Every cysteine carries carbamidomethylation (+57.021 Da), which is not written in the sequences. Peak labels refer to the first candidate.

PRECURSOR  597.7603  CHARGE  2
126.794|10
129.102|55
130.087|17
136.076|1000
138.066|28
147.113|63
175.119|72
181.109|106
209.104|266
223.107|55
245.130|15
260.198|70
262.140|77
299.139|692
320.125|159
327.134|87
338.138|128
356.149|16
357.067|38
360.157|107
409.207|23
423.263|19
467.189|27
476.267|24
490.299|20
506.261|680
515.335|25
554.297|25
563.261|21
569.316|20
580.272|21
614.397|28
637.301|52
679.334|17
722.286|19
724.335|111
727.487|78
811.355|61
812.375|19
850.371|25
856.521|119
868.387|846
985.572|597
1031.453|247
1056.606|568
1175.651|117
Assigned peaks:
147.113,y1
262.140,y2
409.207,y3
506.261,y4
637.301,y5
724.335,y6
868.387,y8
1031.453,y9
327.134,b2
129.102,y1-H2O
130.087,y1-NH3
850.371,y8-H2O
299.139,a2
245.130,int PF
360.157,int PFD
136.076,immonium Y
Interpretation: YYGSSMPFDK [secure, 99%]
Modifications: none
Molecular formula: C55H75N11O17S
Monoisotopic mass: 1193.5063 Da
Error: -0.2 ppm
Intensity explained: 60%
Bonds covered: 8 of 9
Source protein: Lysosomal Pro-X carboxypeptidase (LOC113501510, A0A7E5WDH8)
Species: Trichoplusia ni
Neutral mass: 1193.506 Da
Order not fixed by the main ion series: G3-S4

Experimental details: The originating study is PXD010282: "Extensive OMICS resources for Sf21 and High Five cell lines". The study covers Spodoptera frugiperda and Trichoplusia ni. Experimental condition: strain: High Five; material: cells; extract: tryptic peptides, high pH reversed-phase prefractionated; method: MaxQuant Andromeda peak list, HCD FTMS. Peptides were generated by digestion with trypsin. Note that fragments of known charge are reported as if singly charged.